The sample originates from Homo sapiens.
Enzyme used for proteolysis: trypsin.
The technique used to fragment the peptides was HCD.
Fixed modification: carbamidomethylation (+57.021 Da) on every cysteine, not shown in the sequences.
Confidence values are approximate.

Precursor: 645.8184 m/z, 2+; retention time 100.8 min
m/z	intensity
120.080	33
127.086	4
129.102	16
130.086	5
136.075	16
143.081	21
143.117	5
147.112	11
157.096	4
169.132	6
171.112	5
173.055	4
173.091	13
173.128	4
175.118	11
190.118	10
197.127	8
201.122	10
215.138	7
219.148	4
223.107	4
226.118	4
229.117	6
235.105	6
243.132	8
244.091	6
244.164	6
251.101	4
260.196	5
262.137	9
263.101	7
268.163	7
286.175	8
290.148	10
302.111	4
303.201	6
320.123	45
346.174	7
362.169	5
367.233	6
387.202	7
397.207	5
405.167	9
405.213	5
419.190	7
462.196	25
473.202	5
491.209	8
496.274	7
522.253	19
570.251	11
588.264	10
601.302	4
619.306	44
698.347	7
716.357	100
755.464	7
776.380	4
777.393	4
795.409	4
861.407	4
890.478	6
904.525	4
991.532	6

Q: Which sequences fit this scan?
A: [+43.0058]-VFDGIPPPYDK
Certainty: 0.99

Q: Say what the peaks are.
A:
- imm F, 120.080
- y_1-H2O, 129.102
- y_1-NH3, 130.086
- imm Y, 136.075
- b_1, 143.081
- GI-CO internal, 143.117
- y_1, 147.112
- GI internal, 171.112
- DG internal, 173.055
- FD-CO internal, 235.105
- y_2, 262.137
- FD internal, 263.101
- GIP internal, 268.163
- b_2, 290.148
- FDG internal, 320.123
- b_4, 462.196
- PPYD internal, 473.202
- y_4, 522.253
- PPPYD internal, 570.251
- y_5, 619.306
- y_6-H2O, 698.347
- y_6, 716.357